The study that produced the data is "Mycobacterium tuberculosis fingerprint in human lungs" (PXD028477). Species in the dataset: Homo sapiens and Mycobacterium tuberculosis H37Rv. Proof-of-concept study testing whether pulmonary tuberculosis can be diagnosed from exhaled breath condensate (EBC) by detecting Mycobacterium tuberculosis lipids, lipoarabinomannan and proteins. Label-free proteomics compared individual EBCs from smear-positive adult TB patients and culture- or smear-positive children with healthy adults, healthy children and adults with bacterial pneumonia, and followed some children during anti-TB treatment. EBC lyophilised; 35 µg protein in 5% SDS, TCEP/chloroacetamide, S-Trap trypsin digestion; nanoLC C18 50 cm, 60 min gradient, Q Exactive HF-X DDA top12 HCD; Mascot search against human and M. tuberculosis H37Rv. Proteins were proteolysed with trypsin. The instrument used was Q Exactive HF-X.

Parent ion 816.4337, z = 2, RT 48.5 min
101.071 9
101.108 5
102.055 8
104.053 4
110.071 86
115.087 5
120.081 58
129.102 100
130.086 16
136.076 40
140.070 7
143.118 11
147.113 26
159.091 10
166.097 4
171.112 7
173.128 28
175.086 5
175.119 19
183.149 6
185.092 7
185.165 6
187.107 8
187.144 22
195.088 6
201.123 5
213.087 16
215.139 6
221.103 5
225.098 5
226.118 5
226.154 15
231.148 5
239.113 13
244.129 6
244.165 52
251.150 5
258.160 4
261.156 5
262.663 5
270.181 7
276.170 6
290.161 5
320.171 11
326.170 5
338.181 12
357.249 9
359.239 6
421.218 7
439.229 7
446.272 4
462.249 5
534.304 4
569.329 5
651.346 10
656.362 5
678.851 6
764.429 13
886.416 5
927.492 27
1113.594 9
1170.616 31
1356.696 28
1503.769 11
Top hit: KFWGK[Carboxymethyl]YLYEIAR, medium
Neutral mass: 1630.853 Da
Fragment matches: 120.081 F immonium | 136.076 Y immonium | 1170.616 y9 | 1356.696 y10 | 927.492 y7 | 175.119 y1 | 764.429 y6 | 1503.769 y11 | 651.346 y5 | 159.091 W immonium | 1113.594 y8 | 102.055 E immonium | 276.170 b2 | 678.851 y10^2+ | 359.239 y3 | 101.108 a1 | 462.249 b3 | 258.160 b2-18